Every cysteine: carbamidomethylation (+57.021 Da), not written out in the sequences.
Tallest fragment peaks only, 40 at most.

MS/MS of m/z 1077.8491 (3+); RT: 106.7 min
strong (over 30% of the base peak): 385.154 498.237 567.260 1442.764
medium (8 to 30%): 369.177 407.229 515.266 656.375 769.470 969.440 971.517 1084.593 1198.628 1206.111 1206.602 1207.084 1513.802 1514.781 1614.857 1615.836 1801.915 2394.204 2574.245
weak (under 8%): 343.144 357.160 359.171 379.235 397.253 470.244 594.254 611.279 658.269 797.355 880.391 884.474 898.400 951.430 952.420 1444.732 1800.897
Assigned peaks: a3 357.160, WTA internal 359.171, PGVD internal 369.177, b3 385.154, y3 397.253, a4 470.244, b4 498.237, PGVDNQ internal 611.279, y6 656.375, b5 658.269, y7 769.470, y8 884.474, y9 971.517, y10 1084.593, y11 1198.628, y22++ 1206.111, y22++ iso1 1206.602, y13 1442.764, y14 1513.802, y15 1614.857, y16 1800.897, y16 iso1 1801.915, y22-NH3 2394.204, y23 2574.245
Candidate: [-17.0265]-QLCLCYPGVDNQWTAPFNISDLGTTHIK, probability 0.99
Mods: cyclisation to pyroglutamate on the N-terminus
Formula: C144H215N37O44S2
Theoretical neutral mass: 3230.5165 Da
Precursor error: +2.8 ppm
Matched intensity: 75%
Cleavages seen: 15 of 27
Protein match: Vacuolar protein sorting-associated protein (SMACR_09548, A0A8S8ZY54)
Location: 2377-2404

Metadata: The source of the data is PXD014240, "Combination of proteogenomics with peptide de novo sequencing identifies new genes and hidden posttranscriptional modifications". The origin of the sample is Sordaria macrospora. Proteogenomics study refining the genome annotation of the model fungus Sordaria macrospora by combining database searches, six-frame translation and de novo peptide sequencing. Wild-type mycelium was grown in different media (BMM, CM, SWG) and for different times (2 to 7 days) to cover developmental and physiological states, including detection of A-to-I RNA editing events. The sample: strain: R19027 (wild type); genotype: wild type; genome: PRJNA391581; material: mycelium; time: 7 days; medium: BMM liquid medium; method: trypsin digestion, pH 8. Digestion protease: trypsin.